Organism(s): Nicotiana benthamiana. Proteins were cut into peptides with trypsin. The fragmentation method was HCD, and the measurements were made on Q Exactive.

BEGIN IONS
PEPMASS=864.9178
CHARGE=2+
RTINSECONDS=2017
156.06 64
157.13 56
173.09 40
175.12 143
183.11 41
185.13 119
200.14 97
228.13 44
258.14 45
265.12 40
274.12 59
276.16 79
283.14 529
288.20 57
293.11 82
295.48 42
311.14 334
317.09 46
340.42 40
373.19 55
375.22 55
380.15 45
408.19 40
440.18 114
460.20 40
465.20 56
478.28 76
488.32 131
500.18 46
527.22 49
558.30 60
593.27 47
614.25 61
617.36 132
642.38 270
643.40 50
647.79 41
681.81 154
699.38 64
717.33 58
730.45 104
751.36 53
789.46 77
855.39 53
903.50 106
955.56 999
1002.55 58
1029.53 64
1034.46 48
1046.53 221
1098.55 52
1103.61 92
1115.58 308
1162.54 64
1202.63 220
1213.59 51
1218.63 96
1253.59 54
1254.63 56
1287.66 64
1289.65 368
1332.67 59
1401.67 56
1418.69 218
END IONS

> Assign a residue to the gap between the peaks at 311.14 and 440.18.
gap=129.04; residue=glutamate (E); residue mass=129.04

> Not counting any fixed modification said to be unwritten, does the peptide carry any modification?
Yes. The peptide carries the following: carbamidomethylation on C6.

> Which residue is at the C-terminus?
Residue: arginine (R).

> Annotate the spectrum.
175.12 is y1+; 265.12 is internal YE-CO; 283.14 is a2+; 288.20 is y2+; 293.11 is internal YE; 311.14 is b2+; 380.15 is internal YES; 440.18 is b3+; 478.28 is y8++; 488.32 is y4+; 527.22 is b4+; 558.30 is y9++; 614.25 is b5+; 617.36 is y5+; 730.45 is y6+; 955.56 is y8+; 1098.55 is y9-NH3+; 1115.58 is y9+; 1202.63 is y10+; 1289.65 is y11+; 1401.67 is y12-NH3+; 1418.69 is y12+

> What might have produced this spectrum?
FYESSC[Carbamidomethyl]PQLESIIR (99%)

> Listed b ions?
b2, b3, b4 and b5.

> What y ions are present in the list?
y1, y2, y4, y5, y6, y8, y9, y10, y11 and y12.

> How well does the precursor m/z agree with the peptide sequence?
A theoretical m/z of 864.9167 puts the error at +1.3 ppm.